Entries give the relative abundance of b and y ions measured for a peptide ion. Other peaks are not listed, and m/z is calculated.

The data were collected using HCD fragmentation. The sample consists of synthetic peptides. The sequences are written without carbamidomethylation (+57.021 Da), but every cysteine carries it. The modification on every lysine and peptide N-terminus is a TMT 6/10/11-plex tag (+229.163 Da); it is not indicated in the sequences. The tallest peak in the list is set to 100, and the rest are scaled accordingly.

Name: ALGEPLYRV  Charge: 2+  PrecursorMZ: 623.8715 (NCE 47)
    274.187: 7 (y(2))
    301.207: 50 (b(1))
    414.291: 26 (b(2))
    437.251: 4 (y(3))
    471.313: 39 (b(3))
    550.335: 2 (y(4))
    600.355: 100 (b(4))
    647.388: 25 (y(5))
    697.408: 15 (b(5))
    810.492: 10 (b(6))
    833.452: 3 (y(7))
    946.536: 4 (y(8))

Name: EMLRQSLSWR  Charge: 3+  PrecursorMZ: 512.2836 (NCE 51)
    175.119: 63 (y(1))
    359.213: 100 (b(1))
    361.198: 9 (y(2))
    380.223: 9 (b(4)++)
    444.252: 4 (b(5)++)
    448.230: 18 (y(3))
    487.768: 6 (b(6)++)
    490.253: 59 (b(2))
    544.310: 2 (b(7)++)
    561.314: 8 (y(4))
    603.337: 18 (b(3))
    648.346: 12 (y(5))
    776.405: 9 (y(6))

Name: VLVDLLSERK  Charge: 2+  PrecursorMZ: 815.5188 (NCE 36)
    329.239: 95 (b(1))
    376.276: 100 (y(1))
    442.323: 54 (b(2))
    487.813: 75 (y(6)++)
    532.377: 34 (y(2))
    541.391: 28 (b(3))
    545.327: 6 (y(7)++)
    656.418: 94 (b(4))
    748.451: 16 (y(4))
    769.502: 19 (b(5))
    882.586: 20 (b(6))
    974.620: 88 (y(6))
    1089.646: 42 (y(7))
    1098.661: 13 (b(8))
    1188.715: 46 (y(8))
    1254.762: 16 (b(9))
    1301.799: 82 (y(9))

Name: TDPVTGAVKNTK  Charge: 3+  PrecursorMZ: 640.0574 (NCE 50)
    331.218: 23 (b(1))
    376.276: 21 (y(1))
    446.245: 100 (b(2))
    477.323: 13 (y(2))
    543.298: 12 (b(3))
    591.366: 16 (y(3))
    638.903: 2 (y(8)++)
    642.366: 9 (b(4))
    743.414: 4 (b(5))
    800.435: 11 (b(6))
    871.472: 8 (b(7))
    948.624: 2 (y(4))
    970.541: 2 (b(8))
    1175.751: 1 (y(7))

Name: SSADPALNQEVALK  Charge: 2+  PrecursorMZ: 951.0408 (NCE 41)
    317.202: 13 (b(1))
    376.276: 25 (y(1))
    404.234: 16 (b(2))
    475.271: 13 (b(3))
    489.360: 16 (y(2))
    560.397: 19 (y(3))
    590.298: 100 (b(4))
    659.465: 8 (y(4))
    687.351: 6 (b(5))
    758.388: 20 (b(6))
    788.508: 4 (y(5))
    871.472: 8 (b(7))
    916.567: 3 (y(6))
    985.515: 5 (b(8))
    1030.609: 3 (y(7))
    1113.574: 2 (b(9))
    1143.693: 1 (y(8))
    1242.616: 3 (b(10))
    1311.783: 4 (y(10))
    1341.685: 1 (b(11))

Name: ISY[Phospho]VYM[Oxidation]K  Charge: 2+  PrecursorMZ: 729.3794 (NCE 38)
    343.254: 100 (b(1))
    376.276: 67 (y(1))
    430.286: 35 (b(2))
    523.311: 7 (y(2))
    673.316: 34 (b(3))
    686.374: 10 (y(3))
    772.384: 48 (b(4))
    785.443: 5 (y(4))
    935.448: 27 (b(5))
    1082.483: 3 (b(6))
    1115.505: 5 (y(6))